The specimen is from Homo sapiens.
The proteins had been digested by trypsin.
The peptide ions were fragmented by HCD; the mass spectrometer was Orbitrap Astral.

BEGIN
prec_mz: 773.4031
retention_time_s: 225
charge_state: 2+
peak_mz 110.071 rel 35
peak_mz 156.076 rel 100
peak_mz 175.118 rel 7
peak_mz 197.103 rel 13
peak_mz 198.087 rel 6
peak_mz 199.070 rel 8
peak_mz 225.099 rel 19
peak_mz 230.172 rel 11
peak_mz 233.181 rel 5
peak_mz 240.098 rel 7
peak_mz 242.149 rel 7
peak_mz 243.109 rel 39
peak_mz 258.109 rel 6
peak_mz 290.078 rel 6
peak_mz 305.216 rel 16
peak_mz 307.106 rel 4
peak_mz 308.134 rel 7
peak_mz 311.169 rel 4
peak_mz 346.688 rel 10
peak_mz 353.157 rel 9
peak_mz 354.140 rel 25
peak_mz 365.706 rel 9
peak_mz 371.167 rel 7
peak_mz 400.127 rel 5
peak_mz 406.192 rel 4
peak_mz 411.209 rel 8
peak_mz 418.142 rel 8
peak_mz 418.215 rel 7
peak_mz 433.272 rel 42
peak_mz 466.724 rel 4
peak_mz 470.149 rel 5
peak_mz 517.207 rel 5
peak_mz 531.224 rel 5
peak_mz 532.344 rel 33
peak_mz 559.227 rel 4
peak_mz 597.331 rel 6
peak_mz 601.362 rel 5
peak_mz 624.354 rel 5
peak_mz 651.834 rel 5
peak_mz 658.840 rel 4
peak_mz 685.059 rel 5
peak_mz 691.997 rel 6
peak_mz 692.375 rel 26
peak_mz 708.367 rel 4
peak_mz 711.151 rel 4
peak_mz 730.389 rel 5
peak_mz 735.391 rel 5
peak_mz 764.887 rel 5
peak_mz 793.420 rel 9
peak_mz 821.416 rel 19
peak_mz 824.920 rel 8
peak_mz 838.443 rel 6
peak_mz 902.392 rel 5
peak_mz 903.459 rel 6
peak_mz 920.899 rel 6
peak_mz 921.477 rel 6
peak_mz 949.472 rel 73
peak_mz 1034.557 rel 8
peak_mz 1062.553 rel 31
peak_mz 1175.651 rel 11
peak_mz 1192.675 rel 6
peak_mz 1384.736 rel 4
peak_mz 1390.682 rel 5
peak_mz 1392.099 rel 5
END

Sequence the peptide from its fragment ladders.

The neutral mass is 1544.792 Da for the 2+ precursor at m/z 773.4031.

y ladder, starting at 19.018 for water plus a proton, read from the C-terminus:
y1 156.076: +137.058 = H
y2 243.109: +87.033 = S
y3 371.167: +128.058 = Q
y5 597.331: +226.164 = perhaps L/I + L/I
MH+ exceeds the last y ion by 948.47, corresponding to an unresolved gap

b series, reading in from the N-terminus, initial value a proton (1.007):
b1 433.272: +432.265 = Q with the terminal +304.21
b2 532.344: +99.072 = V
b3 692.375: +160.031 = C(+57.02)
b4 821.416: +129.041 = E
b5 949.472: +128.056 = Q
b6 1062.553: +113.081 = L/I
b7 1175.651: +113.098 = L/I
Step from the final b ion to the whole peptide (MH+ - H2O): 352.14 = an unresolved gap

matched_peptide = (+304.21)-QVC(+57.02)EQLIQSH; calculated_mass = 1544.794 Da. Caveat: nothing in these steps tells L from I.

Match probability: 0.99
Peak identities:
Imm-H	110.07
y_1	156.08
y_2-H2O	225.10
internal-EQ-H2O	240.10
internal-QL	242.15
y_2	243.11
internal-EQ	258.11
internal-C(+57.02)E	290.08
intact tag	305.22
y_3-H2O	353.16
y_3-NH3	354.14
y_3	371.17
internal-C(+57.02)EQ-H2O	400.13
internal-C(+57.02)EQ	418.14
b_1	433.27
internal-VC(+57.02)EQ	517.21
internal-C(+57.02)EQL	531.22
b_2	532.34
y_5	597.33
b_3	692.38
y_6-NH3	708.37
parent-NH3++	764.89
a_4	793.42
b_4	821.42
a_5	921.48
b_5	949.47
a_6	1034.56
b_6	1062.55
b_7	1175.65